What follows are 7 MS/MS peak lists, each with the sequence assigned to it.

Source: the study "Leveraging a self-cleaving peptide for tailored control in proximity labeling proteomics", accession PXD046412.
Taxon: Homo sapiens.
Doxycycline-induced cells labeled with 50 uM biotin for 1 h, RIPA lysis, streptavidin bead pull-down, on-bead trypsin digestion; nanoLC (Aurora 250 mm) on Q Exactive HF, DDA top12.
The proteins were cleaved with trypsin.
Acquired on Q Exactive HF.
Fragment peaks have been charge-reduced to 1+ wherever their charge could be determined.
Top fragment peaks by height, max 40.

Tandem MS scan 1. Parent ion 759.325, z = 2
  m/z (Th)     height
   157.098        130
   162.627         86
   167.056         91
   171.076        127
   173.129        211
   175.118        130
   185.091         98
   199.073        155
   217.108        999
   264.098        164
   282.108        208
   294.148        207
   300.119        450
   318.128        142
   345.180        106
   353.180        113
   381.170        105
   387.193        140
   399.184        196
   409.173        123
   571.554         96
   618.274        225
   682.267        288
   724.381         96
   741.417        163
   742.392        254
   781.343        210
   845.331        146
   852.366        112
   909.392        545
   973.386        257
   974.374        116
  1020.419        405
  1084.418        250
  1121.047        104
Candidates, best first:
  ESTVQGAYGSEDM[Oxidation]K | strong
Labelled peaks: 294.148 = y2, 409.173 = y3, 682.267 = y6, 845.331 = y7, 973.386 = y9, 318.128 = b3, 618.274 = y6-CH4SO, 852.366 = y8-CH4SO, 909.392 = y9-CH4SO, 1084.418 = y10-NH3, 199.073 = b2-H2O, 300.119 = b3-H2O, 399.184 = b4-H2O

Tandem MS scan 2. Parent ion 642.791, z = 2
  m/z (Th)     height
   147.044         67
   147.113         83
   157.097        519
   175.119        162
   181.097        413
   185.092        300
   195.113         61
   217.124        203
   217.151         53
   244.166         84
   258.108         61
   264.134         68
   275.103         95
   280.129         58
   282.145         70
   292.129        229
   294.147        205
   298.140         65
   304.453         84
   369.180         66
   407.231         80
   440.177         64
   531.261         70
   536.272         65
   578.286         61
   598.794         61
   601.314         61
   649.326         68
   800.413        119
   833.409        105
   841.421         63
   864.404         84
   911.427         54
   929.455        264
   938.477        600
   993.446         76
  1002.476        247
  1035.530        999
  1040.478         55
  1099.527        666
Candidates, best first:
  YQEAQEEIM[Oxidation]K | strong
Labelled peaks: 147.113 = y1, 294.147 = y2, 407.231 = y3, 536.272 = y4, 864.404 = y7, 993.446 = y8, 292.129 = b2, 601.314 = y5-CH4SO, 800.413 = y7-CH4SO, 929.455 = y8-CH4SO, 275.103 = b2-NH3, 264.134 = a2

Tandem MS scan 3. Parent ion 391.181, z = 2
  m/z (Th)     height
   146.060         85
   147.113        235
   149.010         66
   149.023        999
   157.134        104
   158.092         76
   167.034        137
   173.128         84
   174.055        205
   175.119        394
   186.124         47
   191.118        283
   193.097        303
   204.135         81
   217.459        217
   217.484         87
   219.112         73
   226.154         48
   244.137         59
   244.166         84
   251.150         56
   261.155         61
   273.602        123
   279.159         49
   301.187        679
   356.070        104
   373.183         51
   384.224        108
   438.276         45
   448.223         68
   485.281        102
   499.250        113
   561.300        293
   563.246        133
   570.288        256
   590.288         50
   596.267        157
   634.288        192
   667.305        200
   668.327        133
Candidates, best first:
  FADM[Oxidation]PGK | very strong
Labelled peaks: 147.113 = y1, 204.135 = y2, 301.187 = y3, 448.223 = y4, 563.246 = y5, 634.288 = y6, 219.112 = b2, 186.124 = y2-H2O, 384.224 = y4-CH4SO, 499.250 = y5-CH4SO, 570.288 = y6-CH4SO, 191.118 = a2

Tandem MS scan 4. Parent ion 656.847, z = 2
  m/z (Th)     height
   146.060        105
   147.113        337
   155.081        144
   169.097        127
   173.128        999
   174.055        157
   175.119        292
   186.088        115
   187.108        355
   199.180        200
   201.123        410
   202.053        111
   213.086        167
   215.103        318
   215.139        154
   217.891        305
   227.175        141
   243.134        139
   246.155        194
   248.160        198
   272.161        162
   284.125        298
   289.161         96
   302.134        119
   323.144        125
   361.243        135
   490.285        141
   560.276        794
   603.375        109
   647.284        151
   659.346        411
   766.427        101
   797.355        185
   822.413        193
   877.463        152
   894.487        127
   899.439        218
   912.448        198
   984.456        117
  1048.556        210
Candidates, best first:
  SIAM[Oxidation]QYLELTK | very strong
Labelled peaks: 147.113 = y1, 248.160 = y2, 361.243 = y3, 490.285 = y4, 603.375 = y5, 766.427 = y6, 894.487 = y7, 201.123 = b2, 272.161 = b3, 877.463 = y7-NH3, 173.128 = a2

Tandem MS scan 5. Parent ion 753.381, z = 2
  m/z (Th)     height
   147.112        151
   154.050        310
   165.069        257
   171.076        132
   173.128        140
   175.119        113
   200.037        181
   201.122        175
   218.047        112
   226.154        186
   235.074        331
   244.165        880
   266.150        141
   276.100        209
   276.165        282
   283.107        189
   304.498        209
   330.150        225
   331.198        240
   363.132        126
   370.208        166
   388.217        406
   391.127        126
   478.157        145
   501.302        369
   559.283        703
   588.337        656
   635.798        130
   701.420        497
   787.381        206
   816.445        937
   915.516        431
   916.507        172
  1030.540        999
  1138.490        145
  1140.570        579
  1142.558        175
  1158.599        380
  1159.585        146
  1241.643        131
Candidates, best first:
  ISM[Oxidation]QDVDLSLGSPK | very strong
Labelled peaks: 147.112 = y1, 244.165 = y2, 331.198 = y3, 388.217 = y4, 501.302 = y5, 588.337 = y6, 701.420 = y7, 816.445 = y8, 915.516 = y9, 1030.540 = y10, 1158.599 = y11, 201.122 = b2, 226.154 = y2-H2O, 370.208 = y4-H2O, 1140.570 = y11-H2O, 1241.643 = y12-CH4SO, 330.150 = b3-H2O, 173.128 = a2, 235.074 = internal SM[Oxidation], 276.100 = internal M[Oxidation]Q, 363.132 = internal SM[Oxidation]Q, 391.127 = internal M[Oxidation]QD, 478.157 = internal SM[Oxidation]QD

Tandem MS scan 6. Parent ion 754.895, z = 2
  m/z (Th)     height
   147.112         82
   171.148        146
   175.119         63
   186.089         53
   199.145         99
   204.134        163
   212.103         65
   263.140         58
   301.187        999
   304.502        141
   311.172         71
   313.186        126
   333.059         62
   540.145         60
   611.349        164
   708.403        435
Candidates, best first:
  VVNANQNASPNVPGK | strong
Labelled peaks: 147.112 = y1, 204.134 = y2, 301.187 = y3, 611.349 = y6, 199.145 = b2, 313.186 = b3, 171.148 = a2, 186.089 = internal NA, 212.103 = internal PN, 311.172 = internal PNV

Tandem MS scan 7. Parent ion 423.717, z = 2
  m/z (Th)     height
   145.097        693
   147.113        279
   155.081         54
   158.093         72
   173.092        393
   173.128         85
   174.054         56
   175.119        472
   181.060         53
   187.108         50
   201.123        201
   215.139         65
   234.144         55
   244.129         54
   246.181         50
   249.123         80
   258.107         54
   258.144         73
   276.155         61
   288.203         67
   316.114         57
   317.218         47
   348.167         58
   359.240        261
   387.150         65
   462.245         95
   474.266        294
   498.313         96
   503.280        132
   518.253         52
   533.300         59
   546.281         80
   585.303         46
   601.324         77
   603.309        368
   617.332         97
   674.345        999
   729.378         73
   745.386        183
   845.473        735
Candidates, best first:
  TAAEDAIR | very strong
Labelled peaks: 175.119 = y1, 288.203 = y2, 359.240 = y3, 474.266 = y4, 603.309 = y5, 674.345 = y6, 745.386 = y7, 173.092 = b2, 244.129 = b3, 158.093 = y1-NH3, 585.303 = y5-H2O, 155.081 = b2-H2O, 145.097 = a2, 316.114 = internal AED, 387.150 = internal AAED